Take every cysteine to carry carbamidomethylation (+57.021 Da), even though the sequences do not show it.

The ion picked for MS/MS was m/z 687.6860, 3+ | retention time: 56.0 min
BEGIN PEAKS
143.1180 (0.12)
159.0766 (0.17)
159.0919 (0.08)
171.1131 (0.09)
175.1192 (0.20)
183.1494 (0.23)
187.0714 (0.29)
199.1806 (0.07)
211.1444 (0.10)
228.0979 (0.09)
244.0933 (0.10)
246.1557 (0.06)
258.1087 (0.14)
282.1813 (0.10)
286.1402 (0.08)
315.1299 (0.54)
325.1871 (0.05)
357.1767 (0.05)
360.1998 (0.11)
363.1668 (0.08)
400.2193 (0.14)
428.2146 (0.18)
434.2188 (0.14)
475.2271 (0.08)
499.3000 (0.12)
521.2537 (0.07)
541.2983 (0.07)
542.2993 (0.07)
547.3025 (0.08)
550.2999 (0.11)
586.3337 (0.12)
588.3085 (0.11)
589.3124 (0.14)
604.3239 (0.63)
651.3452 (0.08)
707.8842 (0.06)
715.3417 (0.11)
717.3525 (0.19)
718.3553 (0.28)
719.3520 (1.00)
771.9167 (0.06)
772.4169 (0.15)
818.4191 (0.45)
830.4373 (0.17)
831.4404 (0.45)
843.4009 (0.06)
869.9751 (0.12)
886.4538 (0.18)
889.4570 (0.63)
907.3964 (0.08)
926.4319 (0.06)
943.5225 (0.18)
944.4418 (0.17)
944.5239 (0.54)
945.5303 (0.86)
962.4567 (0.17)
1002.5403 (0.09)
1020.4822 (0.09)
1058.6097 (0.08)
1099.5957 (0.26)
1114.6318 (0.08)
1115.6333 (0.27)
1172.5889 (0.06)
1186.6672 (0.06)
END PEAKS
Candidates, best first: {"GEGFLGATGATPIAVDGLCVR": "firm, 99%"}
Molecular formula: C89H145N25O29S; Monoisotopic mass: 2060.0361 Da; Mass error: +0.0 ppm; Intensity explained: 46%; Bond coverage: 11 of 20; From protein: Aspartate-semialdehyde dehydrogenase (asd, Q0K8H1); Order not shown by the fragments: G1-E2, F4-T11, C19-V20
Identified fragments:
BEGIN PEAKS
143.1180 (0.12) LG-CO internal
159.0766 (0.17) a2
159.0919 (0.08) unknown
171.1131 (0.09) LG internal
175.1192 (0.20) y1
183.1494 (0.23) PI-CO internal
187.0714 (0.29) b2
199.1806 (0.07) unknown
211.1444 (0.10) PI internal
228.0979 (0.09) unknown
244.0933 (0.10) b3
246.1557 (0.06) unknown
258.1087 (0.14) unknown
282.1813 (0.10) PIA internal
286.1402 (0.08) AVD internal
315.1299 (0.54) unknown
325.1871 (0.05) unknown
357.1767 (0.05) unknown
360.1998 (0.11) unknown
363.1668 (0.08) unknown
400.2193 (0.14) unknown
428.2146 (0.18) unknown
434.2188 (0.14) y3
475.2271 (0.08) unknown
499.3000 (0.12) unknown
521.2537 (0.07) unknown
541.2983 (0.07) y10-H2O++
542.2993 (0.07) unknown
547.3025 (0.08) y4
550.2999 (0.11) y10++
586.3337 (0.12) unknown
588.3085 (0.11) unknown
589.3124 (0.14) unknown
604.3239 (0.63) y5
651.3452 (0.08) unknown
707.8842 (0.06) unknown
715.3417 (0.11) b8-H2O
717.3525 (0.19) unknown
718.3553 (0.28) unknown
719.3520 (1.00) y6
771.9167 (0.06) unknown
772.4169 (0.15) unknown
818.4191 (0.45) y7
830.4373 (0.17) unknown
831.4404 (0.45) unknown
843.4009 (0.06) b10-H2O
869.9751 (0.12) unknown
886.4538 (0.18) unknown
889.4570 (0.63) y8
907.3964 (0.08) unknown
926.4319 (0.06) unknown
943.5225 (0.18) unknown
944.4418 (0.17) b11-H2O
944.5239 (0.54) unknown
945.5303 (0.86) unknown
962.4567 (0.17) b11
1002.5403 (0.09) y9
1020.4822 (0.09) unknown
1058.6097 (0.08) unknown
1099.5957 (0.26) y10
1114.6318 (0.08) unknown
1115.6333 (0.27) unknown
1172.5889 (0.06) b13
1186.6672 (0.06) unknown
END PEAKS

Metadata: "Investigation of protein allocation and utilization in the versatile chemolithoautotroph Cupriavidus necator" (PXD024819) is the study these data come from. Sample from Cupriavidus necator H16. Sample conditions: strain: H16 (DSM 428); genome: GCA_000009285.2; material: whole cells; setting: chemostat steady state; medium: minimal medium, ammonium limitation (fructose carbon source); dilution rate: 0.25 per hour. Peptides were generated by digestion with trypsin. Acquired on Q Exactive HF with HCD.